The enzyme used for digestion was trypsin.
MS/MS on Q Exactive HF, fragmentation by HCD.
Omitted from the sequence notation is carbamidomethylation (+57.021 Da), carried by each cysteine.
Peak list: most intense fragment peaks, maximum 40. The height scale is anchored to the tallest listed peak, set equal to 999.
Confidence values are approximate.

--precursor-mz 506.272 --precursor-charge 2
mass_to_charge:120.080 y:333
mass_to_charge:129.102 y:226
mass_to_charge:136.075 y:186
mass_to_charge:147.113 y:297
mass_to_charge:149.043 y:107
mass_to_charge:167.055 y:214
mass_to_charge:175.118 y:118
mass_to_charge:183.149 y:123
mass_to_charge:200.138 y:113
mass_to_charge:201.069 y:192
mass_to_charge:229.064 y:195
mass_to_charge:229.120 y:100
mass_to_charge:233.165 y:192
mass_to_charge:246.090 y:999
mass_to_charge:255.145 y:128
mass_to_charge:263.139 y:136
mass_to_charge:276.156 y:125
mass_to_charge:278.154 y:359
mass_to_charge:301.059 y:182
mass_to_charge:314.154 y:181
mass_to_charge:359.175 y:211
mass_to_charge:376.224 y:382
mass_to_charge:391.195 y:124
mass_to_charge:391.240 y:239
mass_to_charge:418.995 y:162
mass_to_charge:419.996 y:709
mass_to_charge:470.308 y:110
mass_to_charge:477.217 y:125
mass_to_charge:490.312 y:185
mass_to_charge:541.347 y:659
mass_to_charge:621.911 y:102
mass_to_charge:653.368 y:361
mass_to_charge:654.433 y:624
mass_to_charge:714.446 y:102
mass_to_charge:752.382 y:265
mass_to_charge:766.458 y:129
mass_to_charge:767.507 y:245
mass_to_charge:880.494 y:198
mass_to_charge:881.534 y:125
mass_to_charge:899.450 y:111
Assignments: 147.113 [y1], 278.154 [y2], 391.240 [y3], 490.312 [y4], 653.368 [y5], 766.458 [y6], 880.494 [y7], 246.090 [b2], 359.175 [b3], 129.102 [y1-H2O], 229.064 [b2-NH3], 376.224 [int. IYV], 391.195 [int. NIY], 136.075 [Y immonium]
Top candidate: MNIYVLMK [firm]
Mods: none; Chemical formula: C46H78N10O11S2; Theoretical neutral mass: 1010.5293 Da; Intensity explained: 42%; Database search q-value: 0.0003; Measured neutral mass: 1010.529 Da; Stretches of unproven order: none